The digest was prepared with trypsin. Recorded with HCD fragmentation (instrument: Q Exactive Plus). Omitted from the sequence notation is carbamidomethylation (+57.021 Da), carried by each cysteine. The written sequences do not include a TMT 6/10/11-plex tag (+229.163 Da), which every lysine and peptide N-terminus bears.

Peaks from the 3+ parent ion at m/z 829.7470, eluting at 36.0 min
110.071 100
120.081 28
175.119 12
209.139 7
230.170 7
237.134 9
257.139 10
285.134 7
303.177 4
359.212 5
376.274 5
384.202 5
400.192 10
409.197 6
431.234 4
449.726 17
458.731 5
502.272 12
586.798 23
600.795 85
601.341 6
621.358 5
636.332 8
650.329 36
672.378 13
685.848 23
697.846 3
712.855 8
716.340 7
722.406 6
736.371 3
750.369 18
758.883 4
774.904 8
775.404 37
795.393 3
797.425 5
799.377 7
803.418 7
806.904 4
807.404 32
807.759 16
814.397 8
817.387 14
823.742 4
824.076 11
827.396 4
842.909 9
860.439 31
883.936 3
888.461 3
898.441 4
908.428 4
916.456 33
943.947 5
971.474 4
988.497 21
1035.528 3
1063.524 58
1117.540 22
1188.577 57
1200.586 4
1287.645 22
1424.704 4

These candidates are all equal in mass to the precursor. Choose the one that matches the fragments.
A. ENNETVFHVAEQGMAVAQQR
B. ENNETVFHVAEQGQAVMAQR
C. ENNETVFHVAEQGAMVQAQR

A, sequence ENNETVFHVAEQGMAVAQQR.

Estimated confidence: confident
Peak annotations:
| m/z | ion |
|---|---|
| 110.071 | immonium H |
| 120.081 | immonium F |
| 175.119 | y1 |
| 209.139 | HV-CO internal |
| 230.170 | whole tag |
| 237.134 | HV internal |
| 257.139 | FH-CO internal |
| 285.134 | FH internal |
| 303.177 | y2 |
| 359.212 | b1 |
| 384.202 | VFH internal |
| 431.234 | y3 |
| 502.272 | y4 |
| 600.795 | b8^2 |
| 601.341 | y5 |
| 650.329 | b9^2 |
| 672.378 | y6 |
| 685.848 | b10^2 |
| 712.855 | y13^2 |
| 716.340 | b4 |
| 750.369 | b11^2 |
| 799.377 | b5-H2O |
| 803.418 | y7 |
| 814.397 | b12^2 |
| 817.387 | b5 |
| 823.742 | precursor-H2O^3 |
| 824.076 | precursor-NH3^3 |
| 842.909 | b13^2 |
| 860.439 | y8 |
| 888.461 | a6 |
| 898.441 | b6-H2O |
| 908.428 | b14^2 |
| 916.456 | b6 |
| 943.947 | b15^2 |
| 971.474 | y9-NH3 |
| 988.497 | y9 |
| 1035.528 | a7 |
| 1063.524 | b7 |
| 1117.540 | y10 |
| 1188.577 | y11 |
| 1200.586 | b8 |
| 1287.645 | y12 |
| 1424.704 | y13 |